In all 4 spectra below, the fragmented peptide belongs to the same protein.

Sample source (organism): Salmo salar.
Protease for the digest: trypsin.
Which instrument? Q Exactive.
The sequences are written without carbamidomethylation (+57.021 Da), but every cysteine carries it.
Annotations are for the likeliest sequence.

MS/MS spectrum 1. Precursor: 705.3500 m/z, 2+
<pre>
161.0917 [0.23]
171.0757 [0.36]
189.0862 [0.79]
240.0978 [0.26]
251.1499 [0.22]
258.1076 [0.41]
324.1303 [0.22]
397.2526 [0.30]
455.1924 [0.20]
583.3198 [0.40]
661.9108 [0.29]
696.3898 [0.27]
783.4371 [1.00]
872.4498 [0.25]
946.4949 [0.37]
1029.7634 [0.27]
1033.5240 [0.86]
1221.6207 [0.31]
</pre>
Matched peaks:
- y3, 397.25
- y5, 583.32
- y7, 783.44
- y8, 946.49
- y9, 1033.52
- y11, 1221.62
- b2, 189.09
- b2-H2O, 171.08
- b3-H2O, 258.11
- a2, 161.09
- internal HL, 251.15
- internal GEH, 324.13
Hits:
1. STSTSYSLGEHLK, 0.99

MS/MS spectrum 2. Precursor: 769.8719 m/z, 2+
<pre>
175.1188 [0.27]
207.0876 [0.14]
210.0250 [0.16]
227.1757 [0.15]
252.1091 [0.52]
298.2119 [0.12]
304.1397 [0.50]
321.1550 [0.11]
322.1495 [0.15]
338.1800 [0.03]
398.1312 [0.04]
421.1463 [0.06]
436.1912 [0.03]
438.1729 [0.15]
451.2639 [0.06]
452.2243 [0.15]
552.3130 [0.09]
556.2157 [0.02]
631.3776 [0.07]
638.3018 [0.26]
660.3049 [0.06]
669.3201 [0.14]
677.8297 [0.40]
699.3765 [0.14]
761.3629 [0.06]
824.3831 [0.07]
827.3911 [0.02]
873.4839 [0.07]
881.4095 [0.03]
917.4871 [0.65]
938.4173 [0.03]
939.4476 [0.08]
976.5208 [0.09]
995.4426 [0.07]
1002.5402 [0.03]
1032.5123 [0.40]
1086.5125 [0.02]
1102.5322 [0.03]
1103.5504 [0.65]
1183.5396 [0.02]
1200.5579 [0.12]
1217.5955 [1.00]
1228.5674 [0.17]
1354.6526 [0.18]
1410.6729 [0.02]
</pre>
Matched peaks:
- y1, 175.12
- y2, 338.18
- y3, 451.26
- y4, 552.31
- y5, 699.38
- y7, 917.49
- y8, 1032.51
- y9, 1103.55
- y10, 1217.60
- y11, 1354.65
- y11²⁺, 677.83
- b3, 322.15
- b4, 436.19
- y2-NH3, 321.16
- y10-NH3, 1200.56
- y11-NH3²⁺, 669.32
- b3-H2O, 304.14
- parent-NH3²⁺, 761.36
- internal HN, 252.11
- internal HNAD, 438.17
Hits:
1. SPHNADFAFTLYR, 0.99

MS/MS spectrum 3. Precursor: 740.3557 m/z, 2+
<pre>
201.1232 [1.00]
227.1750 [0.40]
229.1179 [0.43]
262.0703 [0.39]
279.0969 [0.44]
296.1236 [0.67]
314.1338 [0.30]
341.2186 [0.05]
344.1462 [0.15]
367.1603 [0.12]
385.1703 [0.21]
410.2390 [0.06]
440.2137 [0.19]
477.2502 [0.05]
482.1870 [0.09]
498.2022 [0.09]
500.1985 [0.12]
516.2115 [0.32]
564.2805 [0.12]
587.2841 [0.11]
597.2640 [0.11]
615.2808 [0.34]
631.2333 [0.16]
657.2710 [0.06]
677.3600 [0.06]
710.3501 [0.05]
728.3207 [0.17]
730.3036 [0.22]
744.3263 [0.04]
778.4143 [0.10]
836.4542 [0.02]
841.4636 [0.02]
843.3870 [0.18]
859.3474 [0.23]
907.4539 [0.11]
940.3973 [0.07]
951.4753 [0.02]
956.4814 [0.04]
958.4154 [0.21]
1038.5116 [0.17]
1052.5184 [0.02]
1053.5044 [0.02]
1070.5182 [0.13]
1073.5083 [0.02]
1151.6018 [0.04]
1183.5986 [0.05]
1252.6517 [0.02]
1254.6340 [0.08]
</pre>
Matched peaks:
- y2, 296.12
- b2, 229.12
- b3, 344.15
- b6, 657.27
- b8, 859.35
- b9, 958.42
- y2-NH3, 279.10
- y8-NH3, 907.45
- b9-H2O, 940.40
- a2, 201.12
- internal LI, 227.18
- internal PDT, 314.13
- internal LIN, 341.22
- internal PDTA, 385.17
- internal PDTAM, 516.21
- internal PDTAMV, 615.28
Hits:
1. DLDPDTAMVLINY, 0.99

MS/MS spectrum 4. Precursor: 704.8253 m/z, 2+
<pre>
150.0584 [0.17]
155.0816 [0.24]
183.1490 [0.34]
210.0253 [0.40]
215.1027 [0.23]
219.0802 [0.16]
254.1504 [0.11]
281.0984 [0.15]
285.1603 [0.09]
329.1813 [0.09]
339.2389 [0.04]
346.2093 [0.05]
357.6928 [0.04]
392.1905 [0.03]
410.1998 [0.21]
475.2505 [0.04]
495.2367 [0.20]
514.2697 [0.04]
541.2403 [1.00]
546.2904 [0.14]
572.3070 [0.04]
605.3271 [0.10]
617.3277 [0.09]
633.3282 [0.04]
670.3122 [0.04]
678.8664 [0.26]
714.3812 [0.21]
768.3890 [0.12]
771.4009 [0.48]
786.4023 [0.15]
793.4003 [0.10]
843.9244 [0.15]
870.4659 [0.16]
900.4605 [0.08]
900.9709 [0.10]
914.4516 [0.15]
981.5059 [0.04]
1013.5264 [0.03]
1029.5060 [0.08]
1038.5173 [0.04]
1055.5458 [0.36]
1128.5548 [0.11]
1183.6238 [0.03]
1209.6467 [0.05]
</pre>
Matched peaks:
- y1, 150.06
- y2, 281.10
- b2, 215.10
- b7, 786.40
- b8, 914.45
- b9, 1013.53
- b10, 1128.55
- b7-H2O, 768.39
Hits:
1. VDENTKVQVDMM, 0.99

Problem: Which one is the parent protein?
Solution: Alpha-1-antitrypsin homolog (LOC106608112, A0A1S3SAE4).

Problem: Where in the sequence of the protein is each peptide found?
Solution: SPHNADFAFTLYR (60-72), DLDPDTAMVLINY (207-219), VDENTKVQVDMM (242-253), STSTSYSLGEHLK (324-336).

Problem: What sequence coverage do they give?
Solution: That is 51 of 426 residues, so 12%.